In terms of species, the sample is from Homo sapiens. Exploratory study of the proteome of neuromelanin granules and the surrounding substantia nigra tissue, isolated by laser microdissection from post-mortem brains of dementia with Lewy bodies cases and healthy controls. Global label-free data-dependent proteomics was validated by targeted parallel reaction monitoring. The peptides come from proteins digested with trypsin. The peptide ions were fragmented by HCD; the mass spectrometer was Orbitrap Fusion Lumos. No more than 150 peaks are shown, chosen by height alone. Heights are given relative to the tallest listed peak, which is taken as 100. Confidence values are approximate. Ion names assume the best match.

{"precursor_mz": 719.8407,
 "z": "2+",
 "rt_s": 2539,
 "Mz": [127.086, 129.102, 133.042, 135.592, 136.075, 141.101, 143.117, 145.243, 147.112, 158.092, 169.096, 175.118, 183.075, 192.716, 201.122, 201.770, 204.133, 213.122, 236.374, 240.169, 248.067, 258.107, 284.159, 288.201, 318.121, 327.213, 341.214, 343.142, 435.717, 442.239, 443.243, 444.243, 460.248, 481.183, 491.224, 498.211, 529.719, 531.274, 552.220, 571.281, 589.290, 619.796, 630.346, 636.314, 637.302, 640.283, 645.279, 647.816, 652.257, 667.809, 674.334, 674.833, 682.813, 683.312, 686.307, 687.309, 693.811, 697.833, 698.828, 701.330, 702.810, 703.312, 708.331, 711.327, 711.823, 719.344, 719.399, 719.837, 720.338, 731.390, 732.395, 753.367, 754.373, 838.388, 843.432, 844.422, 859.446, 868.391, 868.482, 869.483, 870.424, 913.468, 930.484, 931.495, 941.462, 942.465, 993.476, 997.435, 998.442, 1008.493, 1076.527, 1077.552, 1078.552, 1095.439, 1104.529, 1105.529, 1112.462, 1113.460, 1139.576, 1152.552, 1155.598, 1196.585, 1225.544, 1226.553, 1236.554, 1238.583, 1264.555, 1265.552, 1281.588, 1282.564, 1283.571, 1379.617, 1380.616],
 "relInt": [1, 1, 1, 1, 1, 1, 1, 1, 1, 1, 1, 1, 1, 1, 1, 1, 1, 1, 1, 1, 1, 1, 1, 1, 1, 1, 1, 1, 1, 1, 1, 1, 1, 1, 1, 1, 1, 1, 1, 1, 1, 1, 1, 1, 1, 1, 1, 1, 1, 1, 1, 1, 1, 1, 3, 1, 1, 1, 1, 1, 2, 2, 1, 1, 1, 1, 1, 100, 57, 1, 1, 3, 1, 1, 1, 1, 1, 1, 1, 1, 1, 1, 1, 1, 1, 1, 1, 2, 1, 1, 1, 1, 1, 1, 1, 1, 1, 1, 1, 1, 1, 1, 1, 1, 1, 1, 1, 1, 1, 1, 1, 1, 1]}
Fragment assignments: 175.118 y1, 498.211 y3, 640.283 y5, 753.367 y6, 868.391 y7, 997.435 y8, 1112.462 y9, 1225.544 y10, 327.213 b2, 442.239 b3, 571.281 b4, 686.307 b5, 870.424 b7, 435.717 b7++, 941.462 b8, 1104.529 b9, 1264.555 b10, 158.092 y1-NH3, 318.121 y2-NH3, 481.183 y3-NH3, 552.220 y4-NH3, 1095.439 y9-NH3, 913.468 a8, 1076.527 a9, 1236.554 a10, 711.327 prec-NH3++, 719.837 prec++, 133.042 imm. C(cam), 136.075 imm. Y, 443.243 b3 13C, 687.309 b5 13C, 711.823 prec-NH3++ 13C, 720.338 prec++ 13C, 754.373 y6 13C, 942.465 b8 13C, 998.442 y8 13C, 1105.529 b9 13C, 1113.460 y9 13C, 1226.553 y10 13C, 1265.552 b10 13C
Likeliest peptide: [Carbamidomethyl]-RLDEDLAAYC[Carbamidomethyl]R
Assignment confidence: fair
Precursor neutral mass: 1437.667 Da